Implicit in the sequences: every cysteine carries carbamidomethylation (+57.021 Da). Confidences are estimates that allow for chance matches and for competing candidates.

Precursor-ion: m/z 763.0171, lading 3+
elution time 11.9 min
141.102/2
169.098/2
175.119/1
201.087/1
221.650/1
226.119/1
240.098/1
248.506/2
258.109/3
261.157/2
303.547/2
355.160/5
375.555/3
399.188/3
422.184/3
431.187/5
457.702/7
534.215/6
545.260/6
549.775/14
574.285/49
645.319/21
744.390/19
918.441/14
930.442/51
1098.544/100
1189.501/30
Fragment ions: y3 261.157 | y6 574.285 | y7 645.319 | y8 744.390 | y10 930.442 | y12 1098.544 | y12^2 549.775 | b4 534.215 | b7^2 431.187 | b10 1189.501 | b7-H2O^2 422.184 | b8-H2O^2 457.702 | internal PA-CO 141.102 | internal PA 169.098 | internal AE 201.087 | internal QP 226.119 | internal EQ-H2O 240.098 | internal EQ 258.109 | internal EQP 355.160 | internal PETA 399.188
Suggested sequence: M(+15.99)KEEPETAEQPAGEVAPSEGGK
Probability correct: 0.90
Calculated mass: 2286.0322 Da
Matched intensity: 92%
Protein's organism: Chlamydomonas reinhardtii
Observed mass: 2286.029 Da
Residues the ladder does not order: M1-E4, P5-T7, A8-Q10, P11-A12, G13-E14, P17-E19, G20-K22

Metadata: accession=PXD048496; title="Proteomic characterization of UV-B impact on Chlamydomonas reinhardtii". The specimen is from Chlamydomonas reinhardtii. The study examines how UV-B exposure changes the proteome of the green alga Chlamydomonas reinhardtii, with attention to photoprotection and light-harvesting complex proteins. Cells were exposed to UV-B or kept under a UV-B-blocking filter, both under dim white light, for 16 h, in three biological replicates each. Conditions of this sample: material: cells, membrane-enriched pellet; treatment: control (UV-B blocked); time: 16 h; medium: High Salt Medium. Peptides were produced with trypsin as the protease. Acquisition was done on Q Exactive HF.